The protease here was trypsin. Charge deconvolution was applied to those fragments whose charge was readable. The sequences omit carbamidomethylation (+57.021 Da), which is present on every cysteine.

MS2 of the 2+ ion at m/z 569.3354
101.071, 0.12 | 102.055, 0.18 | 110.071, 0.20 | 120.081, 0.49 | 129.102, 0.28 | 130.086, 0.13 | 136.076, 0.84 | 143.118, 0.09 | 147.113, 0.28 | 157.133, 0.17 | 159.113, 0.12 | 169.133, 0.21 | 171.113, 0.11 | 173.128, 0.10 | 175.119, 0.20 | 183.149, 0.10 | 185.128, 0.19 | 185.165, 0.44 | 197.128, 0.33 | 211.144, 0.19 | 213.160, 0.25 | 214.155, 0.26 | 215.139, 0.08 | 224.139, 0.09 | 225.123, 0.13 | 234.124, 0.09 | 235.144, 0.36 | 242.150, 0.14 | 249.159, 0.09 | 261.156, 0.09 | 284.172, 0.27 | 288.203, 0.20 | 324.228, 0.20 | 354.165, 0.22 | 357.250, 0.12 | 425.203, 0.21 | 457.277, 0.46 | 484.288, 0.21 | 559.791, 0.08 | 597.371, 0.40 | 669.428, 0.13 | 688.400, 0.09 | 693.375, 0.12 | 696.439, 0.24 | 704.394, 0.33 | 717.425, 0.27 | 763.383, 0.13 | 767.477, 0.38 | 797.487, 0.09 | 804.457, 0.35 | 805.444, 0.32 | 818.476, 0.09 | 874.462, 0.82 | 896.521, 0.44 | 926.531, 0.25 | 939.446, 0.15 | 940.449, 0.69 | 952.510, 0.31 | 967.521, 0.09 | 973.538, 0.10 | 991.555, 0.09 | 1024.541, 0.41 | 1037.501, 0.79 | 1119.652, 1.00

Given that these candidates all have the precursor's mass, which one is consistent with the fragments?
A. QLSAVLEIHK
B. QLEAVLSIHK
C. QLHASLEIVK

QLEAVLSIHK, candidate B.

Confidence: 99%
Assignments: 101.071 = a1, 102.055 = imm E, 110.071 = imm H, 129.102 = y1-H2O, 130.086 = y1-NH3, 147.113 = y1, 214.155 = a2, 224.139 = b2-H2O, 225.123 = b2-NH3, 242.150 = b2, 284.172 = y2, 354.165 = b3-NH3, 425.203 = b4-NH3, 484.288 = y4, 597.371 = y5, 696.439 = y6, 767.477 = y7, 896.521 = y8, 973.538 = b9-H2O, 991.555 = b9